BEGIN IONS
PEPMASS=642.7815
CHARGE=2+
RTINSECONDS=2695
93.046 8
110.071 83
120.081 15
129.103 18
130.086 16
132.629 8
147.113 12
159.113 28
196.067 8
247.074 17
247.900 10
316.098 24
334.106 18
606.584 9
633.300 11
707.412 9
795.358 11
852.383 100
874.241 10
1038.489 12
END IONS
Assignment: MDSVGFEESQR - probable, 90%
PTMs: none
Chemical formula: C52H81N15O21S
Calculated mass: 1283.5452 Da
Observed mass: 1283.548 Da
Order not shown by the fragments: M1-D2, F6-R11
Fragment assignments:
  120.081 immonium F
  247.074 b2
  316.098 b3-H2O
  334.106 b3
  795.358 y6
  852.383 y7
  1038.489 y9

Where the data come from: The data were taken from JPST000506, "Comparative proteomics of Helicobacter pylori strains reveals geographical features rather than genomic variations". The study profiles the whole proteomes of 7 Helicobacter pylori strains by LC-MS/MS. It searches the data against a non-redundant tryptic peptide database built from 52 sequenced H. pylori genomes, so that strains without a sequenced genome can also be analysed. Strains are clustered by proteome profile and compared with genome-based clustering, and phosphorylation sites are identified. Sample details: organism: Helicobacter pylori. Digestion protease: trypsin.